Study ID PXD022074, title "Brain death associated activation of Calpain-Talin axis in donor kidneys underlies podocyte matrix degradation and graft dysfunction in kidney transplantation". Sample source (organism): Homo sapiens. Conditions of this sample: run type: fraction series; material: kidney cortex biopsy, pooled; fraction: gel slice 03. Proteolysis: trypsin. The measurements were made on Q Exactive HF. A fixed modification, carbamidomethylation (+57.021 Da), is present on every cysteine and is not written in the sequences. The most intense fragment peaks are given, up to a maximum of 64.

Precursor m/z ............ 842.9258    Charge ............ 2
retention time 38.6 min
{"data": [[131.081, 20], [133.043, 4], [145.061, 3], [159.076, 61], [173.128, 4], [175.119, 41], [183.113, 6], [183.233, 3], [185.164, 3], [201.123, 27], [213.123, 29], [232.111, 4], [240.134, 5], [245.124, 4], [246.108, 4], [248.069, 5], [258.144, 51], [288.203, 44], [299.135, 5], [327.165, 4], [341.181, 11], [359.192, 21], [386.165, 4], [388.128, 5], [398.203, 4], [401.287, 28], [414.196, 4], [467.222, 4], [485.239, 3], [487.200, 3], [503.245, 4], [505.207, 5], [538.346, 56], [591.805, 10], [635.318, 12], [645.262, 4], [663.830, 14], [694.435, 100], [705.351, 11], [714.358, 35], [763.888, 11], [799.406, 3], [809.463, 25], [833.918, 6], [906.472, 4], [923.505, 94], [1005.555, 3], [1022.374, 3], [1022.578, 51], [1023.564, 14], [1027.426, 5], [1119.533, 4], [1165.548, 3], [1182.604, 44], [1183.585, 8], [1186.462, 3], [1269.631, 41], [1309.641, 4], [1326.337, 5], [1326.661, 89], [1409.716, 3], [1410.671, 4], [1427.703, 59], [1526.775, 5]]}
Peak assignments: 175.119 (y1); 288.203 (y2); 401.287 (y3); 538.346 (y4); 694.435 (y6); 809.463 (y7); 923.505 (y8); 1022.578 (y9); 1182.604 (y10); 591.805 (y10 2+); 1269.631 (y11); 635.318 (y11 2+); 1326.661 (y12); 663.830 (y12 2+); 1427.703 (y13); 714.358 (y13 2+); 1526.775 (y14); 763.888 (y14 2+); 799.406 (y15 2+); 159.076 (b2); 258.144 (b3); 359.192 (b4); 503.245 (b6); 906.472 (y8-NH3); 1005.555 (y9-NH3); 1309.641 (y12-NH3); 1410.671 (y13-NH3); 705.351 (y13-H2O 2+); 240.134 (b3-H2O); 341.181 (b4-H2O); 398.203 (b5-H2O); 485.239 (b6-H2O); 645.262 (b7-H2O); 131.081 (a2); 833.918 (precursor-H2O 2+); 145.061 (GS internal); 173.128 (VT-CO internal); 183.113 (VT-H2O internal); 201.123 (VT internal); 246.108 (TGS internal); 248.069 (SC internal); 386.165 (VNDG internal); 133.043 (C(cam) immonium)
Candidate: SAVTGSCVNDGVHIIR
Confidence: 0.99
Elemental formula: C69H117N23O24S | Matched intensity: 90% | Cleavages seen: 14 of 15